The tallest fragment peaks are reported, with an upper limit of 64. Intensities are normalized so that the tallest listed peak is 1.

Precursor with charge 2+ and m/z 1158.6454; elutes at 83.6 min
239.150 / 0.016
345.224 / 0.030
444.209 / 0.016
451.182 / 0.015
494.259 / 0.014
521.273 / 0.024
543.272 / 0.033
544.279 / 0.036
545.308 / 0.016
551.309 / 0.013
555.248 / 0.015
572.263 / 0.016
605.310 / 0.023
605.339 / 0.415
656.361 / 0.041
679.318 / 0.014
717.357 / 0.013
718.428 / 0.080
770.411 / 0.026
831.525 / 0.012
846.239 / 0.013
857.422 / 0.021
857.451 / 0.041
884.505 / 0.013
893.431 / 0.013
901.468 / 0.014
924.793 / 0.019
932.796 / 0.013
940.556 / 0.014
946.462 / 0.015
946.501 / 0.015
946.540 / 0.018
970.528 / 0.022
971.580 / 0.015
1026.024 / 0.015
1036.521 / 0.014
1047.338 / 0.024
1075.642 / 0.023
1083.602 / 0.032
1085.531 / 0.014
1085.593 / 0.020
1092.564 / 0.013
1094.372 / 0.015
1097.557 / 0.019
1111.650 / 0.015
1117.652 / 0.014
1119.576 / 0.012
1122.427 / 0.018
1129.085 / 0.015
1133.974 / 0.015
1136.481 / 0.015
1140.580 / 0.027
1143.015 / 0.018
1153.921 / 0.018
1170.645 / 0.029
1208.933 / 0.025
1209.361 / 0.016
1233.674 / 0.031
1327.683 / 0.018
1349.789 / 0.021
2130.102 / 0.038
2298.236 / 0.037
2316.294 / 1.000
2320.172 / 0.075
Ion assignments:
345.22: y3
605.34: y5
718.43: y6
831.53: y7
946.54: y8
1233.67: y11
444.21: b4
543.27: b5
656.36: b6
770.41: b7
857.42: b8
970.53: b9
1083.60: b10
1170.65: b11
2316.29: prec
Putative IDs:
#1 VTDQVLNSIISSLDLLPYGLR, 0.99
Modified residues: none
Theoretical neutral mass: 2315.2737 Da
Matched intensity: 65%
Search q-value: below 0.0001

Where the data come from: Sample from Bos taurus. The proteins had been digested by trypsin. Note that the instrument was timsTOF Pro.